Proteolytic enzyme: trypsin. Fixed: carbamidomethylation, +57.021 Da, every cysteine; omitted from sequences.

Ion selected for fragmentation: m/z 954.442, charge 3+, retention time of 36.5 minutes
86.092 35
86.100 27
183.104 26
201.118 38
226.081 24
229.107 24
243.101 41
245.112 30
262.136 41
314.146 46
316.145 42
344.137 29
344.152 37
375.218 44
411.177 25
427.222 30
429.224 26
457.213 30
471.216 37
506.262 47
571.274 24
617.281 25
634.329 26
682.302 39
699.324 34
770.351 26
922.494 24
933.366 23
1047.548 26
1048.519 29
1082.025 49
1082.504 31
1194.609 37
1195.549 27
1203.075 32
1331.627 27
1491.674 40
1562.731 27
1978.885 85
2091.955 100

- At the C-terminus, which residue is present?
  Lysine, i.e. K.

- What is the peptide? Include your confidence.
  IDN[Deamidated]LNQALSEAEACHFGNLEQMIDK (0.95)

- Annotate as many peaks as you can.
    2091.955 y18
  1978.885 y17
  1082.025 y19²⁺
  506.262 y4
  314.146 int(NQA)
  375.218 y3
  316.145 a3
  262.136 y2
  1491.674 y12
  682.302 b6-NH3
  201.118 a2
  344.152 b3
  1194.609 y10
  471.216 int(N[Deamidated]LNQ)
  699.324 b6
  1203.075 y21²⁺
  1082.504 b10-NH3
  245.112 y2-NH3
  457.213 b4
  1562.731 y13
  1331.627 y11
  86.100 a1
  1047.548 y9
  770.351 b7
  634.329 y5
  617.281 y5-NH3
  571.274 b5

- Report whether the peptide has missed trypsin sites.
  Zero missed sites.

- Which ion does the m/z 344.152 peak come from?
  The signal at m/z 344.152 corresponds to b3, namely the first 3 residues (IDN), charge 1+.

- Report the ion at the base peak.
  At m/z 2091.955: y18, corresponding to the last 18 residues (LSEAEACHFGNLEQMIDK), charge 1+.